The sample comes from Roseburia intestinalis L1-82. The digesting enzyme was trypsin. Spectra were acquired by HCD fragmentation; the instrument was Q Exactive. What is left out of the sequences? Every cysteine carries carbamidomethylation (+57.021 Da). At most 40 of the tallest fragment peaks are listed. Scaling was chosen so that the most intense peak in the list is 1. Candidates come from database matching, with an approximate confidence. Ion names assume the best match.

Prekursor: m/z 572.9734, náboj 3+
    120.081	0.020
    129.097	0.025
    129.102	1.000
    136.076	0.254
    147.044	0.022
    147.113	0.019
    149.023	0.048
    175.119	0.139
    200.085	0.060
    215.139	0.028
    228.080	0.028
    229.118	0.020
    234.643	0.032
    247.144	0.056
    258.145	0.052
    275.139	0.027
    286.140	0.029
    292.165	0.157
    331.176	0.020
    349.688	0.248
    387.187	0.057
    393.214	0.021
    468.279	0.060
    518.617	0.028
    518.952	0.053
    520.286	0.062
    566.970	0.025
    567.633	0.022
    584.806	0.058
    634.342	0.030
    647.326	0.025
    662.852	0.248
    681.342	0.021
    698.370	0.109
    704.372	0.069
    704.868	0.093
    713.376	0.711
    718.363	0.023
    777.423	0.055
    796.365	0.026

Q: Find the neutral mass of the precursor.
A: 1715.898 Da [(m/z − 1.00728) × 3].

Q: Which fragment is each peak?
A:
  175.119 y1 +R
  468.279 y3 +HR
  234.643 y3²⁺
  698.370 y5 +TE
  349.688 y5²⁺
  520.286 y8²⁺ +LID
  584.806 y9²⁺ +E
  634.342 y10²⁺ +V
  662.852 y11²⁺ +G
  713.376 y12²⁺ +T
  777.423 y13²⁺ +K
  518.617 y13³⁺
  292.165 b2 +YK
  393.214 b3 +T
  681.342 y5-NH3
  796.365 y6-NH3
  704.372 y12-H2O²⁺
  704.868 y12-NH3²⁺
  275.139 b2-NH3
  566.970 p-H2O³⁺
  229.118 internal-VE
  258.145 internal-TGV
  286.140 internal-GVE
  387.187 internal-TGVE
  136.076 imm. Y
  518.952 y13³⁺ isotope

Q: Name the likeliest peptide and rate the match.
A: YKTGVELIDTEHRR (near certain, 99%)